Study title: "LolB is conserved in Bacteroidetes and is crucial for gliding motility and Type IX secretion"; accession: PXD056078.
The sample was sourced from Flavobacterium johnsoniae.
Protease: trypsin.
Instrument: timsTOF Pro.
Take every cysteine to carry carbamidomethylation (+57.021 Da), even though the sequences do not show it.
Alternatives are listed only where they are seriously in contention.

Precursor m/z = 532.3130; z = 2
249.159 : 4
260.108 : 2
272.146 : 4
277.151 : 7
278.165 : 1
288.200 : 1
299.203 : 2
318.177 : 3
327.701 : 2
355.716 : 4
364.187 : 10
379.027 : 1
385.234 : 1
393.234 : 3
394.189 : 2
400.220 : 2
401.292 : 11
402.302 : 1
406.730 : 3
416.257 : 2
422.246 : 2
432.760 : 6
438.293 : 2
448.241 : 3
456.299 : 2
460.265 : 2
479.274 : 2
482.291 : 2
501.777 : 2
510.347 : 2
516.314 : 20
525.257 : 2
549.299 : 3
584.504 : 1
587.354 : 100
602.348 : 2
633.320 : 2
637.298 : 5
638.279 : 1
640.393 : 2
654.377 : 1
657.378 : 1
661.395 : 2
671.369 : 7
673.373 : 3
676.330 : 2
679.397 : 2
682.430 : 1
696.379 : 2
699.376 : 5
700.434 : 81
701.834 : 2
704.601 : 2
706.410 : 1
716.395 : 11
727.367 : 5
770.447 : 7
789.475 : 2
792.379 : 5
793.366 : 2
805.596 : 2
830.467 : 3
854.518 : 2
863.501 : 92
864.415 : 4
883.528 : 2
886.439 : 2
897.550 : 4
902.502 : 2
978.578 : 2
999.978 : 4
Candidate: SLYLADLLR
Match confidence: 0.99
Modifications: none; Precursor mass error: +3.9 ppm; Bonds covered: 6 of 8; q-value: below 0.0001; Protein's organism: Flavobacterium johnsoniae
Peak labels: y2+ (288.200) | y3+ (401.292) | y4+ (516.314) | y5+ (587.354) | y6+ (700.434) | y7+ (863.501) | b3+ (364.187) | y6-H2O+ (682.430)